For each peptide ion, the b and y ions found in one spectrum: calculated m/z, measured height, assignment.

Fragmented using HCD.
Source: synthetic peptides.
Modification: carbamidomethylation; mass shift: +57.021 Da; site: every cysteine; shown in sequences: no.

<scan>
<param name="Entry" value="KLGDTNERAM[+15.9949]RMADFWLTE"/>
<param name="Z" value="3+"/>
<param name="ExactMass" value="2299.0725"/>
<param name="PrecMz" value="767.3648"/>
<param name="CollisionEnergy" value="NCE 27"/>
<masses>148.060 242.186 249.108 362.192 414.235 548.271 644.825 695.340 771.863 803.377 876.911 943.930 969.951 1026.493 1029.954 1077.017 1086.496</masses>
<heights>43 9 100 7 8 2 3 3 9 38 15 11 46 69 69 11 45</heights>
<label>"y1" "b2" "y2" "y3" "b4" "y4" "b11++" "y5" "y12++" "b14++" "b15++" "y15++" "b16++" "b17++" "y17++" "b18++" "y18++"</label>
</scan>

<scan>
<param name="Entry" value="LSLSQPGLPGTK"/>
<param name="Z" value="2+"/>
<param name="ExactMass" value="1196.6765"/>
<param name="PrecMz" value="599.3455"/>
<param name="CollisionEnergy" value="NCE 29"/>
<masses>147.113 201.123 248.160 305.182 314.207 335.200 399.229 401.239 402.235 442.745 499.287 515.319 529.298 542.803 572.340 669.393 683.372 796.456 797.452 884.484 997.568 1084.600</masses>
<heights>2 19 1 2 2 2 1 6 46 1 2 2 6 1 4 100 1 3 8 29 8 6</heights>
<label>"y1" "b2" "y2" "y3" "b3" "y7++" "y8++" "b4" "y4" "y9++" "y10++" "y5" "b5" "y11++" "y6" "y7" "b7" "b8" "y8" "y9" "y10" "y11"</label>
</scan>

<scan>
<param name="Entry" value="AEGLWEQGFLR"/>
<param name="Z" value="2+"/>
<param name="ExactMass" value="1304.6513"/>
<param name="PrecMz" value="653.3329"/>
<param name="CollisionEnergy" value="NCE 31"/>
<masses>175.119 201.087 258.108 288.203 371.193 435.271 468.240 492.293 524.782 557.272 620.352 686.314 749.394 814.373 871.394 935.473 1048.557 1105.579</masses>
<heights>7 23 49 5 8 3 8 20 2 6 33 2 55 1 1 100 6 34</heights>
<label>"y1" "b2" "b3" "y2" "b4" "y3" "y7++" "y4" "y8++" "b5" "y5" "b6" "y6" "b7" "b8" "y7" "y8" "y9"</label>
</scan>